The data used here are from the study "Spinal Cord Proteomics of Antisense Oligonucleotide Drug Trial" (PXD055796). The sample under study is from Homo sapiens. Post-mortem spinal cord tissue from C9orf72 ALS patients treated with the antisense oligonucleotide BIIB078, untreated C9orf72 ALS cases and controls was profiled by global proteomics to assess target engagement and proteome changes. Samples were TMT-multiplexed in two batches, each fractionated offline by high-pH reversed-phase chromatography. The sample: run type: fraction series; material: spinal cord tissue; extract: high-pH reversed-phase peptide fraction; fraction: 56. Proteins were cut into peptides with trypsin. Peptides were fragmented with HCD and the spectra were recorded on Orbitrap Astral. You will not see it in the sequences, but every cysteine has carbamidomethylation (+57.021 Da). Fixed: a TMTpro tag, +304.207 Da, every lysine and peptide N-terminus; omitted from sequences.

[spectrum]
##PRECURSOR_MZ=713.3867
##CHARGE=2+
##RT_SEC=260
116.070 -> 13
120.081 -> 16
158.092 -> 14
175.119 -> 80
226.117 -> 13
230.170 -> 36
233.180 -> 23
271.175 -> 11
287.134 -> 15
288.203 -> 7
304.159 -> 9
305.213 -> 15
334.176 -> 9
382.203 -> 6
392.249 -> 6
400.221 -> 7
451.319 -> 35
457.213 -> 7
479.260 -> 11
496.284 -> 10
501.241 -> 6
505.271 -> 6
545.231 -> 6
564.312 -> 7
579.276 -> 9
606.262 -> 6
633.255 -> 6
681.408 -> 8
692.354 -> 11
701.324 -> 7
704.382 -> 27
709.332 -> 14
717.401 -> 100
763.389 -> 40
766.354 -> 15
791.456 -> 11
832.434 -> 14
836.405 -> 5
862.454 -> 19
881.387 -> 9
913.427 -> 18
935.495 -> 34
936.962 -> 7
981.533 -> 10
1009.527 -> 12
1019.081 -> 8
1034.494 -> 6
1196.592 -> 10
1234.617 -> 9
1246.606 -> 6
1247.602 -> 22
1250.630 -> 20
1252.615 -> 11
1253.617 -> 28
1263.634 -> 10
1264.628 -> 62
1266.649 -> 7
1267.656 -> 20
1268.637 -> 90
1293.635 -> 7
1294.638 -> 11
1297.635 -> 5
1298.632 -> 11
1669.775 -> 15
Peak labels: 120.081 immonium F, 158.092 y1-NH3, 175.119 y1, 287.134 y2-NH3, 304.159 y2, 305.213 intact tag, 400.221 y3-NH3, 564.312 y4, 692.354 b5, 704.382 parent-H2O(2+), 717.401 y6-NH3, 763.389 b6, 862.454 b7, 935.495 y9, 981.533 a8, 1009.527 b8
Rank 1: GESGGAVFLER
Confidence: high, 99%
Runners-up: n/a
Mods: only the fixed ones
Molecular formula: C56[13C]7H101N15[15N]2O20
Monoisotopic mass: 1424.7584 Da
Error: +0.3 ppm
Explained intensity: 38%
Backbone bonds with an ion: 7 of 10
Protein match: Complement C2 (C2, P06681)
Location: 677-687
Taxon: Homo sapiens
Order not shown by the fragments: G1-E2, S3-G5